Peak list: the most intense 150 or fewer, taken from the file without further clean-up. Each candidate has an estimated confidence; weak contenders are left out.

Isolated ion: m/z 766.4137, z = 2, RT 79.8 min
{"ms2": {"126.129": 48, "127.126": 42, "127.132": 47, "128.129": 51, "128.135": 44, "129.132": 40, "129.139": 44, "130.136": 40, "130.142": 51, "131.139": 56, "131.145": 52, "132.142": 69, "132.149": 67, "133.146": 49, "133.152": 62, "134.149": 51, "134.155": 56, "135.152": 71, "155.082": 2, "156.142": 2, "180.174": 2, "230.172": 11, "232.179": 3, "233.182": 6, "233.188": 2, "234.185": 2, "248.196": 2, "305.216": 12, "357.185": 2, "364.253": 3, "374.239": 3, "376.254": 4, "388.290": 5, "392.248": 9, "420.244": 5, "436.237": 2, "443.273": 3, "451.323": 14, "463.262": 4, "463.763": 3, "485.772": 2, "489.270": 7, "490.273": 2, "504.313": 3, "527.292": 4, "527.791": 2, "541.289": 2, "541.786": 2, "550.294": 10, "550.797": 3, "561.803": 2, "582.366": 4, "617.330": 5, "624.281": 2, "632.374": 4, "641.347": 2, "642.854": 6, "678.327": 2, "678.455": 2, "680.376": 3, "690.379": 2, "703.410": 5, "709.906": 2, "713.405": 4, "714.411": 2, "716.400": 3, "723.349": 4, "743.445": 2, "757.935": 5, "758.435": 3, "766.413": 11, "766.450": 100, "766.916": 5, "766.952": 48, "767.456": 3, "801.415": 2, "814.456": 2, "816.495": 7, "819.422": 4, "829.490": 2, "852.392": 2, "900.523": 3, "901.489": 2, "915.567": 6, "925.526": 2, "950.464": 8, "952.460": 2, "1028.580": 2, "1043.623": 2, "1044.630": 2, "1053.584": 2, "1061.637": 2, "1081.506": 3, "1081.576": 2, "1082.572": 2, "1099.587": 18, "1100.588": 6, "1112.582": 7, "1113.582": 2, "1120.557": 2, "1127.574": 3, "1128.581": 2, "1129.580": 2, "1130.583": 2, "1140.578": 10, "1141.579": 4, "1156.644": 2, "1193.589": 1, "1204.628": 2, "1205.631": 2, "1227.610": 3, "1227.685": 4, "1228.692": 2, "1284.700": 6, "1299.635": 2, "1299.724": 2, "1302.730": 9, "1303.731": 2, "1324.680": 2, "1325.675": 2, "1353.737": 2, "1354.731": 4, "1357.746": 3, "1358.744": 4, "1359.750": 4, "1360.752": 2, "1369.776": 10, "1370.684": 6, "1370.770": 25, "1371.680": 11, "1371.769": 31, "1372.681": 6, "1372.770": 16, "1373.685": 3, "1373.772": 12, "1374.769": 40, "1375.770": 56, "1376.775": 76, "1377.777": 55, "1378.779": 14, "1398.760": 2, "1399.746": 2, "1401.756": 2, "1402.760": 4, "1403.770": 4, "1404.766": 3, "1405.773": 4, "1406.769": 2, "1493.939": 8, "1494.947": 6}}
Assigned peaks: 451.323 y1 +K[TMTpro] | 582.366 y2 +M | 713.405 y3 +M | 1112.582 y7 | 420.244 b1 +[TMTpro]-D | 819.422 b5 | 950.464 b6 +M | 1081.506 b7 +M | 801.415 b5-18 | 392.248 a1 | 766.413 prec^2+ | 305.216 cleaved tag | 126.129 reporter ion | 127.126 reporter ion | 127.132 reporter ion | 128.129 reporter ion | 128.135 reporter ion | 129.132 reporter ion | 129.139 reporter ion | 130.136 reporter ion | 130.142 reporter ion | 131.139 reporter ion | 131.145 reporter ion | 132.142 reporter ion | 132.149 reporter ion | 133.146 reporter ion | 133.152 reporter ion | 134.149 reporter ion | 134.155 reporter ion | 135.152 reporter ion | 714.411 y3 isotope | 766.916 prec^2+ isotope | 1113.582 y7 isotope
Call: [TMTpro]-DGENVMMK[TMTpro]
Confidence: 90%
Formula: C52[13C]14H112N12[15N]4O20S2
Calculated mass: 1530.8031 Da
Intensity explained: 55%
Cleavages seen: 4 of 7
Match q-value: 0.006
Species: Mus musculus
Neutral mass: 1530.813 Da

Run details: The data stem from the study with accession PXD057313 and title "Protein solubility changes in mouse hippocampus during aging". Source organism: Mus musculus. Recorded for this sample: run type: fraction series; material: hippocampus; fraction: 1. The digesting enzyme was trypsin. How were the spectra acquired? On Orbitrap Exploris 480, using HCD.